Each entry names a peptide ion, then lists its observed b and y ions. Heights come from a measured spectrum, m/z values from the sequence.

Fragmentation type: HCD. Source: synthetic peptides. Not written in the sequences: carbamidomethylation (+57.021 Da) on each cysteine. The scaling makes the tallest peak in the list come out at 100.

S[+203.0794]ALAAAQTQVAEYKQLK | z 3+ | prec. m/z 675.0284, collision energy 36
```text
#1 147.1128	44.0 y1
#2 260.1969	18.0 y2
#3 388.2554	37.0 y3
#4 516.3504	37.0 y4
#5 668.3670	17.0 y11^2
#6 679.4138	41.0 y5
#7 808.4564	42.0 y6
#8 879.4935	100.0 y7
#9 978.5618	48.0 y8
#10 1207.6681	61.0 y10
#11 1335.7267	21.0 y11
#12 1406.7638	37.0 y12
#13 1477.8009	15.0 y13
```

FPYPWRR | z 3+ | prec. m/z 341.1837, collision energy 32
```text
#1 166.1137	1.0 y2^2
#2 175.1190	66.0 y1
#3 259.1533	3.0 y3^2
#4 307.6797	100.0 y4^2
#5 331.2201	3.0 y2
#6 389.2114	55.0 y5^2
#7 437.7378	29.0 y6^2
#8 517.2994	8.0 y3
#9 614.3521	36.0 y4
#10 777.4155	7.0 y5
```

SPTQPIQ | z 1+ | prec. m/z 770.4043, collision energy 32
```text
#1 147.0764	34.0 y1
#2 185.0921	15.0 b2
#3 260.1605	12.0 y2
#4 286.1397	12.0 b3
#5 357.2133	100.0 y3
#6 414.1983	47.0 b4
#7 485.2718	7.0 y4
#8 511.2511	9.0 b5
#9 624.3351	13.0 b6
```

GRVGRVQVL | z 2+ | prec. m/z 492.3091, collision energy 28
```text
#1 132.1019	56.0 y1
#2 214.1299	28.0 b2
#3 231.1703	36.0 y2
#4 263.6641	12.0 b5^2
#5 313.1983	28.0 b3
#6 377.2275	40.0 b7^2
#7 426.7617	48.0 b8^2
#8 526.3209	12.0 b5
#9 625.3893	12.0 b6
#10 671.4199	44.0 y6
#11 770.4883	100.0 y7
```